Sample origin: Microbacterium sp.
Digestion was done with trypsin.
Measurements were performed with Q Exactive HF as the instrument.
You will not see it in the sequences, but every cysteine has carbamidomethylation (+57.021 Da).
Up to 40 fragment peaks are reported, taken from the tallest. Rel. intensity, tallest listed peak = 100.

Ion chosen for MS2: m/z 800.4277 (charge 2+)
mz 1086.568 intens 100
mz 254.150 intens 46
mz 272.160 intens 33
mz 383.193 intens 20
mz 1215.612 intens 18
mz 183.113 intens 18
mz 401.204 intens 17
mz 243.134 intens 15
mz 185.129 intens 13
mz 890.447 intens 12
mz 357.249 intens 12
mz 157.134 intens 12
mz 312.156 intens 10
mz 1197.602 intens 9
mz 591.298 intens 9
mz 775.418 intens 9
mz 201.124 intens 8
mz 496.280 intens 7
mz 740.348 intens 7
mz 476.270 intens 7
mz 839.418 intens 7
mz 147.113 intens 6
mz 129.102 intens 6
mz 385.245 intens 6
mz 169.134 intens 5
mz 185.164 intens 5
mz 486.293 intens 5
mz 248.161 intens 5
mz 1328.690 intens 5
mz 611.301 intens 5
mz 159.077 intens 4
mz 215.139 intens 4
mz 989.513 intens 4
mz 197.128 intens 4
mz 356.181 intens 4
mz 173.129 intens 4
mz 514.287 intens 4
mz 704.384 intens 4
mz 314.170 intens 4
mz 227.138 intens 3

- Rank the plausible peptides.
  LSALEPVDAIDEVTK
Posterior probability: 99%

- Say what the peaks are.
  - 129.102: y1-H2O
- 147.113: y1
- 157.134: internal AL-CO
- 159.077: internal SA
- 169.134: internal PV-CO
- 173.129: a2
- 183.113: b2-H2O
- 185.129: internal AL
- 197.128: internal PV
- 201.124: b2
- 215.139: internal LE-CO
- 243.134: internal LE
- 248.161: y2
- 254.150: b3-H2O
- 272.160: b3
- 312.156: internal PVD
- 314.170: internal ALE
- 357.249: a4
- 383.193: internal PVDA
- 385.245: b4
- 401.204: internal SALE
- 476.270: y4
- 486.293: a5
- 496.280: b5-H2O
- 514.287: b5
- 591.298: y5
- 611.301: internal PVDAID
- 704.384: y6
- 775.418: y7
- 890.447: y8
- 989.513: y9
- 1086.568: y10
- 1197.602: y11-H2O
- 1215.612: y11
- 1328.690: y12